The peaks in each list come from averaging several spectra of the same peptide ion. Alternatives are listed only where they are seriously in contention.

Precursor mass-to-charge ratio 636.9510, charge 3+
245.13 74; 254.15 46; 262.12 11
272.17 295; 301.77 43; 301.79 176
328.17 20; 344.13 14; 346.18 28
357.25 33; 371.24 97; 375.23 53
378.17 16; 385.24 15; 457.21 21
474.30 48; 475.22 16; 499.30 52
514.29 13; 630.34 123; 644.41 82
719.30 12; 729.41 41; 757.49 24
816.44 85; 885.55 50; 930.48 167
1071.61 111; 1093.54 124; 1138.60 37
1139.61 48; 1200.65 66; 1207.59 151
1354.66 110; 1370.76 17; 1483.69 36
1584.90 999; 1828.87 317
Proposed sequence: LMTEFNY[Phospho]NSVMQVPR
Confidence in the match: about even, 55%
Other contenders: LMT[Phospho]EFNYNSVMQVPR (about even, 45%)
The fragments leave the site open.
Source protein: Large ribosomal subunit protein uL5 (rplE, P62399) | Taxon: Escherichia coli
Matched peaks (first sequence):
  272.17 y2
  930.48 y8
  630.34 y5
  371.24 y3
  816.44 y7
  245.13 b2
  499.30 y4
  729.41 y6
  346.18 b3
  457.21 b4-H2O
  328.17 b3-H2O
  378.17 int TEF
  475.22 b4
  719.30 b6-NH3

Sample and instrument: Species sampled: Escherichia coli. The fragments were produced by HCD.